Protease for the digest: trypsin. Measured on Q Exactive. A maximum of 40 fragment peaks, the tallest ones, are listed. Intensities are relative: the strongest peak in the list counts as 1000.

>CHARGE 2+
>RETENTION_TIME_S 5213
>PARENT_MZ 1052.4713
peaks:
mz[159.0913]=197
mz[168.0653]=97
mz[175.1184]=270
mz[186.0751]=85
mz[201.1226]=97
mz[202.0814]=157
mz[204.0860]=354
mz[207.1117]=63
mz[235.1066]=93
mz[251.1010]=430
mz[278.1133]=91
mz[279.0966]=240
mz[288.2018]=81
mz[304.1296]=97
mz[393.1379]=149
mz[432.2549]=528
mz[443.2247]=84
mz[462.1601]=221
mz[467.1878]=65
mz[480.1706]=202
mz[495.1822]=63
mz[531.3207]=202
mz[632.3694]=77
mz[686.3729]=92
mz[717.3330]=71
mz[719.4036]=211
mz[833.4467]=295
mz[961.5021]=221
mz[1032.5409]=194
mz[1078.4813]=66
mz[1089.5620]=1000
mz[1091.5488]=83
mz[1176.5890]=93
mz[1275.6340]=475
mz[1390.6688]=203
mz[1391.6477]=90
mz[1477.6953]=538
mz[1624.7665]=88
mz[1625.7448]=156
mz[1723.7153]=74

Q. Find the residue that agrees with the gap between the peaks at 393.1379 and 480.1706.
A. It works out to 87.0327, which fits serine (S) (residue mass 87.0320).

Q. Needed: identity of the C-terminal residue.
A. R (arginine).

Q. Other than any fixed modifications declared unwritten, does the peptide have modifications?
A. No, none to report.

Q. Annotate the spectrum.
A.
ion	m/z
imm(W)	159.0913
y1	175.1184
TV internal	201.1226
NS internal	202.0814
SF-CO internal	207.1117
SF internal	235.1066
a2	251.1010
YN internal	278.1133
b2	279.0966
y2	288.2018
b3	393.1379
y4	432.2549
b4-H2O	462.1601
b4	480.1706
y5	531.3207
y6	632.3694
y7	719.4036
y8	833.4467
y9	961.5021
y10	1032.5409
y11	1089.5620
y12	1275.6340
y13	1390.6688
y14	1477.6953
y15	1624.7665

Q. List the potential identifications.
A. DYNSFSDWGAQNSTVGSIR (confidence 99%)